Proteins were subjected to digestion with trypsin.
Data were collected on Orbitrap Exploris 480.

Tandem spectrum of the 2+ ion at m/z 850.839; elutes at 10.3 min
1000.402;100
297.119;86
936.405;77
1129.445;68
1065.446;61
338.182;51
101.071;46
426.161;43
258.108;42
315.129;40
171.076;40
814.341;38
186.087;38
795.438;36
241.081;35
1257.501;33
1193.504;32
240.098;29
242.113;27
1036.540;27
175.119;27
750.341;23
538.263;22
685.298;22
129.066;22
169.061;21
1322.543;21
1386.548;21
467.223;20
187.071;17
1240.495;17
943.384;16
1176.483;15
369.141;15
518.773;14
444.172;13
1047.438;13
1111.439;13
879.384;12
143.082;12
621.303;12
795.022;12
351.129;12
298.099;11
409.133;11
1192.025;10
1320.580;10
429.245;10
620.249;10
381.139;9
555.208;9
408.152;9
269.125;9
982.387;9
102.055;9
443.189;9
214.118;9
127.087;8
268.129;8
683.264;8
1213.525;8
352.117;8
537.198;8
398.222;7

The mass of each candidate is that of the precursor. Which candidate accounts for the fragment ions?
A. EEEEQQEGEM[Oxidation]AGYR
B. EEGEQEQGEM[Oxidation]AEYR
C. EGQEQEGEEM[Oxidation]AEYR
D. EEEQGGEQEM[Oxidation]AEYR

Best fit: C

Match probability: 99%
Ion assignments:
y1 175.119
y2 338.182
y3 467.223
y4 538.263
y5 685.298
y6 814.341
y7 943.384
y8 1000.402
y9 1129.445
y10 1257.501
y11 1386.548
b2 187.071
b3 315.129
b4 444.172
y6-CH4SO 750.341
y7-CH4SO 879.384
y8-CH4SO 936.405
y8-H2O 982.387
y9-CH4SO 1065.446
y9-H2O 1111.439
y10-CH4SO 1193.504
y10-H2O(2+) 620.249
y11-CH4SO 1322.543
b2-H2O 169.061
b3-H2O 297.119
b4-H2O 426.161
b5-NH3 555.208
b6-H2O 683.264
a1 102.055
internal GQ 186.087
internal QE-H2O 240.098
internal QE 258.108
internal GQEQ 443.189
imm(Q) 101.071